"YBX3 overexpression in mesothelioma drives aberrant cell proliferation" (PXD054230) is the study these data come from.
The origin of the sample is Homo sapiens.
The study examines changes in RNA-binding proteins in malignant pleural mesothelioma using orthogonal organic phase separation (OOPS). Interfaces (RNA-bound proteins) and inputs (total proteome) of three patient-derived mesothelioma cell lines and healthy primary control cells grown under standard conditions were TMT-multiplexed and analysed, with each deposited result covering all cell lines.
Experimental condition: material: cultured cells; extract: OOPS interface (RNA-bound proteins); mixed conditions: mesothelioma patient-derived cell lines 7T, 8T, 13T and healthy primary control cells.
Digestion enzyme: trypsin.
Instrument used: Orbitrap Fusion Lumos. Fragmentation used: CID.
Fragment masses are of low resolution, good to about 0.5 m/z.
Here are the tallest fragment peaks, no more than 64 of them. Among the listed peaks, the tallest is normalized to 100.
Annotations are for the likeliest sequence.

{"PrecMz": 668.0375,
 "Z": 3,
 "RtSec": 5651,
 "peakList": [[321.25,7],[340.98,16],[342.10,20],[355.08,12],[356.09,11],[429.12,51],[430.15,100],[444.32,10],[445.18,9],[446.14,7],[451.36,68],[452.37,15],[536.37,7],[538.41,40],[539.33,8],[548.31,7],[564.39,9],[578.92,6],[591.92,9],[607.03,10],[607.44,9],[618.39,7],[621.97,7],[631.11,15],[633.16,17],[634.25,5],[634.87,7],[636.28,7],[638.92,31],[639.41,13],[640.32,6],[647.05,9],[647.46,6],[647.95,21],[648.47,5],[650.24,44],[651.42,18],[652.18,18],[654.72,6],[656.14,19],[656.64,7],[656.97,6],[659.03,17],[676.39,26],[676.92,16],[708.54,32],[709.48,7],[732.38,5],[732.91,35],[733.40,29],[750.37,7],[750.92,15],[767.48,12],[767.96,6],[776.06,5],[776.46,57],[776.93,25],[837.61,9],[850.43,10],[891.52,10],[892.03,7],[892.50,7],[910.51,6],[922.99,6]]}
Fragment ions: y1 = 451.36, y2 = 538.41, b11(2+) = 732.91, y4 = 708.54, b9-H2O(2+) = 638.92, b10(2+) = 676.39, b9(2+) = 647.95, b5 = 850.43, y2 iso1 = 539.33, y12(2+) = 776.06
Leading candidate: (tmtpro)-M(ox)LN(deam)GLEDSIGLSK(tmtpro)
Probability: 95%
Modifications: a TMTpro tag on the N-terminus, oxidation on M1, deamidation on N3 and a TMTpro tag on K13
Chemical formula: C74[13C]14H150N16[15N]4O29S
Calculated monoisotopic mass: 2001.0949 Da
Precursor mass error: -2.1 ppm
Matched intensity: 26%
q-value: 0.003
Protein match: Leucine-rich PPR motif-containing protein, mitochondrial (LRPPRC, P42704)
Position in protein: 1164-1176
Organism: Homo sapiens